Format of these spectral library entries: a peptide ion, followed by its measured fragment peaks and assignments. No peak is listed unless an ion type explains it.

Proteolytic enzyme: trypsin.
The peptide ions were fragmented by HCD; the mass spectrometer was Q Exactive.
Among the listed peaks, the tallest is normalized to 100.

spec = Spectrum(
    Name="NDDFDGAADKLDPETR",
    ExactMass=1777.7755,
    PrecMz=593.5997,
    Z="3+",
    peaks=[(175.119, 10, "y1+"), (202.082, 15, "a2+"), (213.051, 7, "b2-NH3+"), (230.077, 32, "b2+"), (244.093, 5, "int(DGA)"), (251.635, 8, "y4++"), (276.167, 26, "y2+"), (315.129, 4, "int(DGAA)"), (328.078, 4, "b3-NH3+"), (345.104, 14, "b3+"), (429.738, 9, "y7++"), (487.251, 4, "y8++"), (502.262, 100, "y4+"), (522.768, 12, "y9++"), (558.289, 6, "y10++"), (586.799, 46, "y11++"), (617.287, 18, "y5+"), (644.312, 33, "y12++"), (717.847, 27, "y13++"), (730.372, 19, "y6+"), (766.854, 4, "y14-NH3++"), (775.360, 31, "y14++"), (832.877, 13, "y15++"), (858.463, 7, "y7+"), (973.489, 10, "y8+"), (1044.536, 7, "y9+")]
)
Certainty: 0.99

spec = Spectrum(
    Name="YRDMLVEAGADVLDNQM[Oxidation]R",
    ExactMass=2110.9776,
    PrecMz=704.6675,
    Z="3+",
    peaks=[(175.119, 31, "y1+"), (229.118, 12, "int(VE)"), (244.093, 23, "int(GAD)"), (315.129, 23, "int(AGAD)"), (500.258, 22, "y4-CH4SO+"), (518.251, 12, "b9++"), (564.255, 34, "y4+"), (611.281, 15, "b11++"), (615.284, 47, "y5-CH4SO+"), (679.282, 90, "y5+"), (728.368, 55, "y6-CH4SO+"), (750.395, 10, "a6+"), (778.391, 59, "b6+"), (792.367, 100, "y6+"), (827.439, 14, "y7-CH4SO+"), (891.433, 23, "y7+"), (907.435, 61, "b7+"), (942.463, 21, "y8-CH4SO+"), (978.472, 25, "b8+"), (1006.462, 30, "y8+"), (1035.493, 27, "b9+"), (1070.527, 10, "y10-CH4SO+"), (1106.530, 14, "b10+"), (1134.525, 12, "y10+"), (1221.558, 76, "b11+"), (1320.630, 13, "b12+")]
)
Certainty: 0.99

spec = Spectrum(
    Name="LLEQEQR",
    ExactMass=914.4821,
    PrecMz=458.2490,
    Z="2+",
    peaks=[(84.045, 6, "imm E-H2O"), (86.097, 100, "imm L/I"), (101.072, 6, "imm Q"), (102.055, 5, "imm E"), (112.087, 3, "imm R-NH3"), (158.092, 5, "y1-NH3+"), (175.119, 33, "y1+"), (199.181, 59, "a2+"), (215.139, 3, "int(LE-CO)"), (227.176, 21, "b2+"), (240.098, 4, "int(EQ-H2O)"), (243.133, 3, "int(LE)"), (258.108, 3, "int(EQ)"), (303.178, 8, "y2+"), (432.221, 6, "y3+"), (560.278, 17, "y4+"), (671.310, 6, "y5-H2O+"), (689.321, 53, "y5+"), (802.406, 11, "y6+")]
)
Certainty: 0.99

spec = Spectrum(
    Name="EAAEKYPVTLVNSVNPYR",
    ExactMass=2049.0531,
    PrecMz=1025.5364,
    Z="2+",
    peaks=[(329.182, 3, "int(AEK)"), (373.173, 2, "a4+"), (383.155, 3, "b4-H2O+"), (401.167, 13, "b4+"), (421.210, 2, "int(EKY)"), (435.236, 5, "y3+"), (511.250, 2, "b5-H2O+"), (529.262, 10, "b5+"), (549.279, 4, "y4+"), (664.328, 6, "a6+"), (674.314, 21, "b6-H2O+"), (679.883, 1, "y12++"), (692.325, 47, "b6+"), (735.382, 2, "y6+"), (761.403, 3, "y13++"), (789.379, 2, "b7+"), (825.457, 7, "y14++"), (849.423, 6, "y7+"), (888.444, 3, "b8+"), (889.978, 3, "y15++"), (925.498, 3, "y16++"), (948.491, 6, "y8+"), (1016.530, 20, "precursor-H2O++"), (1061.570, 5, "y9+"), (1102.574, 2, "b10+"), (1162.622, 9, "y10+"), (1261.693, 3, "y11+"), (1341.710, 2, "y12-NH3+"), (1358.743, 100, "y12+"), (1521.804, 33, "y13+"), (1615.833, 2, "b15+"), (1649.912, 3, "y14+")]
)
Certainty: 0.99

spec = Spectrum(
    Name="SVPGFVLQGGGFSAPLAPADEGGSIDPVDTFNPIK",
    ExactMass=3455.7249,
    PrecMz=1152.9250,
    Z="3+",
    peaks=[(282.181, 20, "int(APL)"), (284.124, 20, "int(PAD)"), (357.250, 30, "y3+"), (401.219, 15, "int(VPGF)"), (413.166, 21, "int(PADE)"), (471.294, 14, "y4+"), (514.305, 11, "int(PGFVL)"), (569.311, 11, "b6-H2O+"), (642.363, 21, "int(PGFVLQ)"), (719.413, 21, "y6+"), (828.465, 9, "b8+"), (834.438, 21, "y7+"), (927.452, 10, "y18-H2O++"), (936.456, 77, "y18++"), (971.974, 20, "y19++"), (999.523, 9, "b11+"), (1030.558, 100, "y9+"), (1077.043, 25, "y21++"), (1128.577, 11, "b12-H2O+"), (1145.585, 96, "y10+"), (1233.624, 10, "b13+"), (1258.670, 31, "y11+"), (1304.663, 34, "b14+"), (1345.704, 16, "y12+"), (1402.725, 17, "y13+"), (1459.746, 31, "y14+"), (1514.798, 11, "b16+"), (1567.832, 16, "b17-H2O+"), (1585.840, 32, "b17+"), (1588.792, 15, "y15+"), (1703.818, 10, "y16+"), (1871.907, 48, "y18+")]
)
Certainty: 0.90